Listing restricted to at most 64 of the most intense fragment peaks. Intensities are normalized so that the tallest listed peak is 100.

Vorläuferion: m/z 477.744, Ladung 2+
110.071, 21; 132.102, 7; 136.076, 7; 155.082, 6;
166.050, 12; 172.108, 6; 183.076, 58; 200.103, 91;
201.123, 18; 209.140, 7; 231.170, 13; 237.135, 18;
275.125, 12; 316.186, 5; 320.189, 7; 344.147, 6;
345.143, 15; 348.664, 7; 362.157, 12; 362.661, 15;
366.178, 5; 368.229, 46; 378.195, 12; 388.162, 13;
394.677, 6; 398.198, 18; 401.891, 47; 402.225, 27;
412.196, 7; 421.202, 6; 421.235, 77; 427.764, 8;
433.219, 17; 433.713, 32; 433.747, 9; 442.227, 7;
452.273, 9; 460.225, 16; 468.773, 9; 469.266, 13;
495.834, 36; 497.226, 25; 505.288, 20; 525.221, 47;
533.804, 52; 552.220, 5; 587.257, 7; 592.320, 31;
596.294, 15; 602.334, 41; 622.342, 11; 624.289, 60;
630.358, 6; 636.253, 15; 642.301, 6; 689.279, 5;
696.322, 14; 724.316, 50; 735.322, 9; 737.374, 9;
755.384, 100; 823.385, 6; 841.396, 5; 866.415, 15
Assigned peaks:
mz,ion
132.10,y1 +I
231.17,y2 +V
368.23,y3 +H
505.29,y4 +H
592.32,y5 +S
755.38,y6 +Y
378.20,y6^2
442.23,y7^2 +Q
200.10,b2 +AQ
587.26,b5 +YSH
724.32,b6 +H
362.66,b6^2
823.39,b7 +V
412.20,b7^2
737.37,y6-H2O
866.42,y7-NH3
433.22,y7-H2O^2
433.71,y7-NH3^2
183.08,b2-NH3
172.11,a2
696.32,a6
209.14,internal HV-CO
237.14,internal HV
275.13,internal HH
344.15,internal SHH-H2O
362.16,internal SHH
388.16,internal YSH
525.22,internal YSHH
110.07,immonium H
136.08,immonium Y
Match: AQYSHHVI
Certainty: 99%
Modified residues: none; Chemical formula: C43H63N13O12; Cleavages seen: 7 of 7; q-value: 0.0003; Protein match: Protein EFR3 homolog A (EFR3A, Q14156); Residues: 286-293; Precursor neutral mass: 953.473 Da; Order not fixed by the main ion series: none

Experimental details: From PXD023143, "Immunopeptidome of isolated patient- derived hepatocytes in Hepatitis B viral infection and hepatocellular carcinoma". Sample organism: Homo sapiens. Sample details: extract: HLA-I bound peptides (immunoprecipitation). The peptides were analyzed without enzymatic digestion. The instrument in this experiment was Orbitrap Fusion Lumos; ions were fragmented by HCD.